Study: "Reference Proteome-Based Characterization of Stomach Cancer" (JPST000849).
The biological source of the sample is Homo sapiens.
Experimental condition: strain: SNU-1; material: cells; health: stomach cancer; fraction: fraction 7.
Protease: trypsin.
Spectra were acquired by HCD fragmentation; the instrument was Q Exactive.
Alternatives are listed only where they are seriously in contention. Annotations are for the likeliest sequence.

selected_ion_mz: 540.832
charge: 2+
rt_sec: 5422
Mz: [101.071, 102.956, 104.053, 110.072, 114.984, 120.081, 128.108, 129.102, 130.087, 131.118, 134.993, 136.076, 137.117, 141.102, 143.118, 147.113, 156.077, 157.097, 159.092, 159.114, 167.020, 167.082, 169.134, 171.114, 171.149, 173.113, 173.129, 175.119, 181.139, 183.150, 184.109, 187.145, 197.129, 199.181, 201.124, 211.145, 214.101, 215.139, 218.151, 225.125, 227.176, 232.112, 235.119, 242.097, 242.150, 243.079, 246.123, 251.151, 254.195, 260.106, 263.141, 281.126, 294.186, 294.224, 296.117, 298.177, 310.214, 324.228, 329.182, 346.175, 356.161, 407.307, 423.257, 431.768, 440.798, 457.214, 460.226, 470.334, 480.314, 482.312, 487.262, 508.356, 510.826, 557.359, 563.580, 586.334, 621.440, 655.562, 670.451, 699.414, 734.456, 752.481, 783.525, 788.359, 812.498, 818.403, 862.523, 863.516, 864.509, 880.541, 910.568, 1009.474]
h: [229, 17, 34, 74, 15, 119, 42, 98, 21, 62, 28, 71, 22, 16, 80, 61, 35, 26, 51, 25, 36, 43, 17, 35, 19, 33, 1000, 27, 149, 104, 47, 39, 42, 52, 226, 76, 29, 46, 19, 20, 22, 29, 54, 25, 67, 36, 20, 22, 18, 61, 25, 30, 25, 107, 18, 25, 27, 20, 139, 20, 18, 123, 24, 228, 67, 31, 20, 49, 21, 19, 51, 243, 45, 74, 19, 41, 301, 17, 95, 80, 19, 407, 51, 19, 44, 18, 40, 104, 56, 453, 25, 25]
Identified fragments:
181.139,y1
294.224,y2
407.307,y3
508.356,y4
621.440,y5
752.481,y6
880.541,y7
201.124,b2
329.182,b3
460.226,b4
862.523,y7-18
863.516,y7-17
431.768,y7-18(2+)
173.129,a2
187.145,internal-LT-28
197.129,internal-LT-18
199.181,internal-LL-28
215.139,internal-LT
227.176,internal-LL
232.112,internal-QM-28
242.150,internal-IQ
260.106,internal-QM
101.071,imm. Q
104.053,imm. M
Likeliest peptide: SIQMLTLLR(+6)
Confidence: high
PTMs: a heavy SILAC label on R9
Monoisotopic mass: 1079.6468 Da
Protein: Transmembrane emp24 domain-containing protein 1 (TMED1, Q13445)
Residues: 168-176
Organism: Homo sapiens
Neutral mass: 1079.649 Da
Order taken from the database: S1-I2